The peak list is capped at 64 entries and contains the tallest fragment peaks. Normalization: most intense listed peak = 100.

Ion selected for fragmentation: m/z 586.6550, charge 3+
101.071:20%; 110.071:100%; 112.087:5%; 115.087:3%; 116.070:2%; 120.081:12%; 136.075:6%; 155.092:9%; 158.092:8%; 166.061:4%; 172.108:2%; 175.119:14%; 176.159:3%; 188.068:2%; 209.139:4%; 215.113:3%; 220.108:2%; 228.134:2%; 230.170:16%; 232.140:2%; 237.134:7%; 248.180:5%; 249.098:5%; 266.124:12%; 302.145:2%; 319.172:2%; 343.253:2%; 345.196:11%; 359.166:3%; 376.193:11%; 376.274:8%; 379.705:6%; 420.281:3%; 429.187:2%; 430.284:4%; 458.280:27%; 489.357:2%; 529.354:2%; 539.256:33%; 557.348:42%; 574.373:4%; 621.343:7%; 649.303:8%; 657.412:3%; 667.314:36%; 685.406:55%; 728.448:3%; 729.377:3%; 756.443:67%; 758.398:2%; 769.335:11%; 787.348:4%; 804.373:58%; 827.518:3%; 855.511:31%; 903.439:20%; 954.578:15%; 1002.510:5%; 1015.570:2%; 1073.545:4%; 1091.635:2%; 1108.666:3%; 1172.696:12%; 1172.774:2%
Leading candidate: (tmt)-DIVQAVVHQYGSGR
Assignment confidence: 99%
Elemental formula: C74[13C]4H125N22[15N]O23
Precursor error: +0.5 ppm
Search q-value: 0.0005
Protein: VWFA domain-containing protein (NEMVEDRAFT_v1g207953, A7S7E3)
Protein's organism: Nematostella vectensis
Observed mass: 1756.943 Da
Residues the ladder does not order: none
Labelled peaks: 110.071 -> imm H, 756.443 -> b5, 804.373 -> y7, 685.406 -> b4, 557.348 -> b3, 667.314 -> y6, 539.256 -> y5, 855.511 -> b6, 458.280 -> b2, 101.071 -> imm Q, 903.439 -> y8, 230.170 -> whole tag, 954.578 -> b7, 175.119 -> y1, 266.124 -> HQ internal, 376.193 -> y4, 345.196 -> b1, 158.092 -> y1-NH3, 649.303 -> y6-H2O, 237.134 -> VH internal, 136.075 -> imm Y, 112.087 -> imm R-NH3, 1002.510 -> y9, 430.284 -> a2, 1073.545 -> y10, 209.139 -> VH-CO internal, 787.348 -> y7-NH3, 728.448 -> a5, 215.113 -> y2-NH3, 657.412 -> a4, 827.518 -> a6, 359.166 -> y4-NH3, 232.140 -> y2, 1091.635 -> b8, 529.354 -> a3, 302.145 -> y3-NH3, 429.187 -> HQY internal, 319.172 -> y3, 228.134 -> VQ internal

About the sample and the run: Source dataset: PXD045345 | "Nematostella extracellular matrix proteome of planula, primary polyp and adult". The sample originates from Nematostella vectensis. Recorded for this sample: material: decellularized mesoglea (extracellular matrix). Digestion protease: trypsin. Spectrometer: Q Exactive.